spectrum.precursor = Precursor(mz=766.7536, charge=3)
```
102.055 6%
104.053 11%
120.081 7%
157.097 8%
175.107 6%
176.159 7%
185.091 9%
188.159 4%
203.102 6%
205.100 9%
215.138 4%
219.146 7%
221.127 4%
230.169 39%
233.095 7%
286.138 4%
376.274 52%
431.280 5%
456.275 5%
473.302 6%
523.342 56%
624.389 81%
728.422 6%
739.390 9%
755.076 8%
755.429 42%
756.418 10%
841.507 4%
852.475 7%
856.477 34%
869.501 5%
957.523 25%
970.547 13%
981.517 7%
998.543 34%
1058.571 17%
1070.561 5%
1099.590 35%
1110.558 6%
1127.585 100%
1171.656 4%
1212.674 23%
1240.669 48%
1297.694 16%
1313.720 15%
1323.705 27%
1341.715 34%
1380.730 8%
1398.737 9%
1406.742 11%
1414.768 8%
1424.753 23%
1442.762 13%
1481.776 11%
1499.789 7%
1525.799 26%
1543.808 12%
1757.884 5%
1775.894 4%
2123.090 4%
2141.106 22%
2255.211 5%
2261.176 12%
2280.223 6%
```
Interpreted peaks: 376.274 [y1], 523.342 [y2], 624.389 [y3], 755.429 [y4], 856.477 [y5], 957.523 [y6], 1058.571 [y7], 1171.656 [y8], 473.302 [b2], 756.418 [b5], 869.501 [b6], 998.543 [b7], 1127.585 [b8], 1240.669 [b9], 1341.715 [b10], 1442.762 [b11], 1543.808 [b12], 1775.894 [b14], 456.275 [b2-NH3], 739.390 [b5-NH3], 852.475 [b6-NH3], 981.517 [b7-NH3], 1110.558 [b8-NH3], 1323.705 [b10-H2O], 1424.753 [b11-H2O], 1525.799 [b12-H2O], 1757.884 [b14-H2O], 728.422 [a5], 841.507 [a6], 970.547 [a7], 1099.590 [a8], 1212.674 [a9], 1313.720 [a10], 1414.768 [a11], 175.107 [TT-CO internal], 185.091 [TT-H2O internal], 203.102 [TT internal], 205.100 [TM-CO internal], 215.138 [LT internal], 233.095 [TM internal], 102.055 [immonium E], 104.053 [immonium M], 120.081 [immonium F], 230.169 [cleaved tag]
Assignment: (+229.16)-SRPGELEELTTTMTFK(+229.16), 99%
Modified residues: a TMT 6/10/11-plex tag on the N-terminus and a TMT 6/10/11-plex tag on K16; Molecular formula: C95[13C]8H170N22[15N]2O32S; Calculated monoisotopic mass: 2297.2343 Da; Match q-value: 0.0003; Taxon: Nematostella vectensis; Precursor neutral mass: 2297.239 Da; Order not shown by the fragments: S1-R2, P3-E5

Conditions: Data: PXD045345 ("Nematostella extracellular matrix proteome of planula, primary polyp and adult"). Sample origin: Nematostella vectensis. Recorded for this sample: material: decellularized mesoglea (extracellular matrix). Proteolytic enzyme: trypsin. The peptides were measured on Q Exactive.